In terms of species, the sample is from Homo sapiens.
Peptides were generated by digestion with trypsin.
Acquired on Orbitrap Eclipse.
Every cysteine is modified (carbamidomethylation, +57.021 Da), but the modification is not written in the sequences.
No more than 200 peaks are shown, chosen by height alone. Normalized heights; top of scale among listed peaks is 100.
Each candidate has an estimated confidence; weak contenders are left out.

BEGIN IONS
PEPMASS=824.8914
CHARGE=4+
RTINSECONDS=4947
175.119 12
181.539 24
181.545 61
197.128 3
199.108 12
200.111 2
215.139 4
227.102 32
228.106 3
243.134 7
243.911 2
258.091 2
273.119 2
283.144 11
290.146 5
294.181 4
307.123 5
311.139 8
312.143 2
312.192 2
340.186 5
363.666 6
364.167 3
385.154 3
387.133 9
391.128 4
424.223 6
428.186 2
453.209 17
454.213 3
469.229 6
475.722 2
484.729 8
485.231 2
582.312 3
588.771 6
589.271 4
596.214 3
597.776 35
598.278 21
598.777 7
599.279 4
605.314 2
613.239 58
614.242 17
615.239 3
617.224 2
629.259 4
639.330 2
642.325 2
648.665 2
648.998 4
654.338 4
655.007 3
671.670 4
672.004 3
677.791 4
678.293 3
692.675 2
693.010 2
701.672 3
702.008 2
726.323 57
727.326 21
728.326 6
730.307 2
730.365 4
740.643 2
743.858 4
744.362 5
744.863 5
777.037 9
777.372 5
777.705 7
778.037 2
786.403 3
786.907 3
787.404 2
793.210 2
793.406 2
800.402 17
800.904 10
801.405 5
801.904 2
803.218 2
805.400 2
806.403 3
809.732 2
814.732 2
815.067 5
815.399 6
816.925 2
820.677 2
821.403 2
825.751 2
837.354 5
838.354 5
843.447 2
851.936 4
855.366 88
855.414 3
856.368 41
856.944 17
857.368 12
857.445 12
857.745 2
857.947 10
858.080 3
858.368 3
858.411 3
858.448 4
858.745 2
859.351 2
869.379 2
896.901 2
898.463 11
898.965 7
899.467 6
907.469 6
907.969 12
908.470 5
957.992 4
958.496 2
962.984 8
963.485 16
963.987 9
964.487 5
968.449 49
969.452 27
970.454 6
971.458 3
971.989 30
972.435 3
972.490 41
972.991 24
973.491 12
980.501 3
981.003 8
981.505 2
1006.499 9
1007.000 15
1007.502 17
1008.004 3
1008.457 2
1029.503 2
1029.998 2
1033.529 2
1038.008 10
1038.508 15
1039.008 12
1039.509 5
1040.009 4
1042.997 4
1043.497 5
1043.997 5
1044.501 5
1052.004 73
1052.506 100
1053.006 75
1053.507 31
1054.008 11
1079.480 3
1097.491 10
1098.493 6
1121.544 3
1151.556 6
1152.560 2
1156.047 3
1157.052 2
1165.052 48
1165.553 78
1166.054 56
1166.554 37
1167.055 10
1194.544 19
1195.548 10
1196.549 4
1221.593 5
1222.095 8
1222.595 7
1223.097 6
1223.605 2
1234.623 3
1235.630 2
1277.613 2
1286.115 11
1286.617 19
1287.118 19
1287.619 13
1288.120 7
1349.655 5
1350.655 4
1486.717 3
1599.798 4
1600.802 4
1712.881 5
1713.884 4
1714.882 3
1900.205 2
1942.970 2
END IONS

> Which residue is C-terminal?
Arginine, symbol R.

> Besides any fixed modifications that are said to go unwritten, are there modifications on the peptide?
No, there is none to report.

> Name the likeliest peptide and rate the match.
YFLLCHSSLLDHLLTECPEIEICYDR 99%

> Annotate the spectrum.
  175.119 y1
  290.146 y2
  453.209 y3
  613.239 y4
  307.123 y4^2+
  726.323 y5
  363.666 y5^2+
  855.366 y6
  428.186 y6^2+
  968.449 y7
  484.729 y7^2+
  1097.491 y8
  1194.544 y9
  597.776 y9^2+
  677.791 y10^2+
  311.139 b2
  424.223 b3
  1008.457 b8
  1121.544 b9
  1234.623 b10
  1349.655 b11
  1486.717 b12
  743.858 b12^2+
  1599.798 b13
  800.402 b13^2+
  1712.881 b14
  856.944 b14^2+
  907.469 b15^2+
  605.314 b15^3+
  1942.970 b16
  971.989 b16^2+
  1052.004 b17^2+
  701.672 b17^3+
  1165.052 b19^2+
  777.037 b19^3+
  1221.593 b20^2+
  814.732 b20^3+
  1286.115 b21^2+
  857.745 b21^3+
  273.119 y2-17
  596.214 y4-17
  837.354 y6-18
  475.722 y7-18^2+
  1079.480 y8-18
  588.771 y9-18^2+
  898.463 b15-18^2+
  962.984 b16-18^2+
  1042.997 b17-18^2+
  1156.047 b19-18^2+
  283.144 a2
  197.128 LT-18 internal
  199.108 PE-28 internal
  215.139 LT internal
  227.102 PE internal
  243.134 EI internal
  258.091 CP internal
  340.186 PEI internal
  387.133 ECP internal
  391.128 TEC internal
  469.229 PEIE internal
  582.312 PEIEI internal
  200.111 PE-28 internal isotope
  228.106 PE internal isotope
  312.143 b2 isotope
  364.167 y5^2+ isotope
  454.213 y3 isotope
  485.231 y7^2+ isotope
  589.271 y9-18^2+ isotope
  598.278 y9^2+ isotope
  598.777 y9^2+ 2nd isotope
  599.279 y9^2+ 3rd isotope
  614.242 y4 isotope
  678.293 y10^2+ isotope
  702.008 b17^3+ isotope
  727.326 y5 isotope
  728.326 y5 2nd isotope
  744.362 b12^2+ isotope
  744.863 b12^2+ 2nd isotope
  777.372 b19^3+ isotope
  777.705 b19^3+ 2nd isotope
  778.037 b19^3+ 3rd isotope
  800.904 b13^2+ isotope
  801.405 b13^2+ 2nd isotope
  801.904 b13^2+ 3rd isotope
  815.067 b20^3+ isotope
  815.399 b20^3+ 2nd isotope
  838.354 y6-18 isotope
  856.368 y6 isotope
  857.368 y6 2nd isotope
  857.445 b14^2+ isotope
  857.947 b14^2+ 2nd isotope
  858.080 b21^3+ isotope
  858.411 b21^3+ 2nd isotope
  858.745 b21^3+ 3rd isotope
  898.965 b15-18^2+ isotope
  899.467 b15-18^2+ 2nd isotope
  907.969 b15^2+ isotope
  908.470 b15^2+ 2nd isotope
  963.485 b16-18^2+ isotope
  963.987 b16-18^2+ 2nd isotope
  964.487 b16-18^2+ 3rd isotope
  969.452 y7 isotope
  970.454 y7 2nd isotope
  971.458 y7 3rd isotope
  972.490 b16^2+ isotope
  972.991 b16^2+ 2nd isotope
  973.491 b16^2+ 3rd isotope
  1043.497 b17-18^2+ isotope
  1043.997 b17-18^2+ 2nd isotope
  1044.501 b17-18^2+ 3rd isotope
  1052.506 b17^2+ isotope
  1053.006 b17^2+ 2nd isotope
  1053.507 b17^2+ 3rd isotope
  1098.493 y8 isotope
  1165.553 b19^2+ isotope
  1166.054 b19^2+ 2nd isotope
  1166.554 b19^2+ 3rd isotope
  1195.548 y9 isotope
  1196.549 y9 2nd isotope
  1222.095 b20^2+ isotope
  1222.595 b20^2+ 2nd isotope
  1223.097 b20^2+ 3rd isotope
  1235.630 b10 isotope
  1286.617 b21^2+ isotope
  1287.118 b21^2+ 2nd isotope
  1287.619 b21^2+ 3rd isotope
  1350.655 b11 isotope
  1600.802 b13 isotope
  1713.884 b14 isotope
  1714.882 b14 2nd isotope

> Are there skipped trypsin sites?
It has none.

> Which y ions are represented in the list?
y1, y2, y3, y4, y5, y6, y7, y8, y9 and y10.